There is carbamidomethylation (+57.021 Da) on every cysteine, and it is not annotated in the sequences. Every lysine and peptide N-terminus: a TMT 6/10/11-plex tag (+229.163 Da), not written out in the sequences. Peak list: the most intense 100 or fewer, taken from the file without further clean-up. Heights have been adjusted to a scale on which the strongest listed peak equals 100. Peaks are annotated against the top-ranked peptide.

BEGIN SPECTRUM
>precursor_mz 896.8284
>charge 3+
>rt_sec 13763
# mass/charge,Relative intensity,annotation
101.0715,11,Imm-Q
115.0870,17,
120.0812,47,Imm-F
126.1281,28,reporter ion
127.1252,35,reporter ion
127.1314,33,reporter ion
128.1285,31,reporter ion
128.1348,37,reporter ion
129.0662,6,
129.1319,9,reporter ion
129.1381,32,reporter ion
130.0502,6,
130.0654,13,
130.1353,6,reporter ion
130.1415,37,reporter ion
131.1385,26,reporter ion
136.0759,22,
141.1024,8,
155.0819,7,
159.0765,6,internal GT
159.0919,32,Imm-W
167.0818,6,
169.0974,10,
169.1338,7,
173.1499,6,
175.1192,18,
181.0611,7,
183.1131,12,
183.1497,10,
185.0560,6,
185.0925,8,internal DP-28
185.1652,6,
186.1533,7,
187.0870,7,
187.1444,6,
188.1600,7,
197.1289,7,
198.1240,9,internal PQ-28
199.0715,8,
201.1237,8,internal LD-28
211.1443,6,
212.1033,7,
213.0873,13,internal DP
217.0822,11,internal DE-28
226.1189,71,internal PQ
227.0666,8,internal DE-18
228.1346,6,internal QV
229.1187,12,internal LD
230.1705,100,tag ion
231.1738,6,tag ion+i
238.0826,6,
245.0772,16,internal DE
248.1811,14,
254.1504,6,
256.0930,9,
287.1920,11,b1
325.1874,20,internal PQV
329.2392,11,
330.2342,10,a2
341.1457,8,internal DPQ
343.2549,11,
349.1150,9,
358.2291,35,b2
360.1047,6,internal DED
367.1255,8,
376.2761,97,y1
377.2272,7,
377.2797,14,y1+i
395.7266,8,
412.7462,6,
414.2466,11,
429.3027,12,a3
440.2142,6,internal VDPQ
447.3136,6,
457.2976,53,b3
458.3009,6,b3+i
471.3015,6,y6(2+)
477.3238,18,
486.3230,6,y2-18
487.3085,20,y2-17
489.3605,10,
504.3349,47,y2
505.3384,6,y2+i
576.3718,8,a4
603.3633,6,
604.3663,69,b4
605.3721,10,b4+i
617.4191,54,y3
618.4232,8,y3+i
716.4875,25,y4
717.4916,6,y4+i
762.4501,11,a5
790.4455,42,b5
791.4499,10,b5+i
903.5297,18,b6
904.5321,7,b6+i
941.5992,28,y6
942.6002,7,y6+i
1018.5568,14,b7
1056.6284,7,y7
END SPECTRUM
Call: GAVFWLDEDGTLVDPQVLQK (99%)
PTMs: only the fixed ones
Chemical formula: C118[13C]8H196N26[15N]2O36
Error: +2.1 ppm
Explained intensity: 78%
Bonds covered: 13 of 19
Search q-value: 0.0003
Neutral mass: 2687.463 Da

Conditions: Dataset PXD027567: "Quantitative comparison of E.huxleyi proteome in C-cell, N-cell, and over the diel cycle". Taxon: Emiliania huxleyi. The protein sample was treated with trypsin for digestion. Acquisition: HCD on Q Exactive HF.